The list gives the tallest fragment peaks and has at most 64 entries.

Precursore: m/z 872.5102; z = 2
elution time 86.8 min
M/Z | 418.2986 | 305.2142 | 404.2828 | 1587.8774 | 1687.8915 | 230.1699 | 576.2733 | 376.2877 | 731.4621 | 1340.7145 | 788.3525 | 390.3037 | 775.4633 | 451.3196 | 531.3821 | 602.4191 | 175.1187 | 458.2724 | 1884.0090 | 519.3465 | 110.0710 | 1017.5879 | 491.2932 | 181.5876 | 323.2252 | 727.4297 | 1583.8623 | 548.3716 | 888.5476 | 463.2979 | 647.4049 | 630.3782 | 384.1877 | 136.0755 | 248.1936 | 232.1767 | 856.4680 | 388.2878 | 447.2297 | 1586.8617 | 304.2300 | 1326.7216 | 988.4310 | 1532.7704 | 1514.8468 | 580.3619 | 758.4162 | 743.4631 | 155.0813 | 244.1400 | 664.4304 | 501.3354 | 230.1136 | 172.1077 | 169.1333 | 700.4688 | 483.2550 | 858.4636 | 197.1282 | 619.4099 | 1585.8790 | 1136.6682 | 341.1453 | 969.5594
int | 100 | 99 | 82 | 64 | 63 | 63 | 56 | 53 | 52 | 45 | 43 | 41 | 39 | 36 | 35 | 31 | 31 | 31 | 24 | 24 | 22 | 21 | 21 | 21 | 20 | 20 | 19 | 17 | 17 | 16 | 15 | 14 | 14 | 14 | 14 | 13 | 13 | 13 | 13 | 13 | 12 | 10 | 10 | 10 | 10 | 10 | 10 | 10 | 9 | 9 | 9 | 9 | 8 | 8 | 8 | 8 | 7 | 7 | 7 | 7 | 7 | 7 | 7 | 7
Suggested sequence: [+304.2071]-LTQQLEFEK[+304.2071]
Probability: 99%
Modified residues: a TMTpro tag on the N-terminus and a TMTpro tag on K9 | Molecular formula: C67[13C]14H132N14[15N]4O23 | Share of listed intensity explained: 31% | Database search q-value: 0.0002 | Protein match: CTTNBP2 N-terminal-like protein (Cttnbp2nl, Q99LJ0) | Position in protein: 143-151 | Precursor neutral mass: 1743.006 Da | Order not fixed by the main ion series: none
Fragment annotation: 418.2986 is b(1) | 305.2142 is tag ion | 390.3037 is a(1) | 775.4633 is b(4) | 451.3196 is y(1) | 519.3465 is b(2) | 1017.5879 is b(6) | 727.4297 is y(3) | 888.5476 is b(5) | 647.4049 is b(3) | 630.3782 is b(3)-NH3 | 856.4680 is y(4) | 1326.7216 is y(8) | 580.3619 is y(2) | 501.3354 is b(2)-H2O | 619.4099 is a(3) | 969.5594 is y(5)

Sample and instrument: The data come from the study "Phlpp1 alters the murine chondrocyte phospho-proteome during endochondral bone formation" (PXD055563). organism=Mus musculus. Experimental condition: material: chondrocytes; extract: total protein (unenriched); fraction: 07. Enzyme used for proteolysis: trypsin. Instrument used: Orbitrap Fusion Lumos.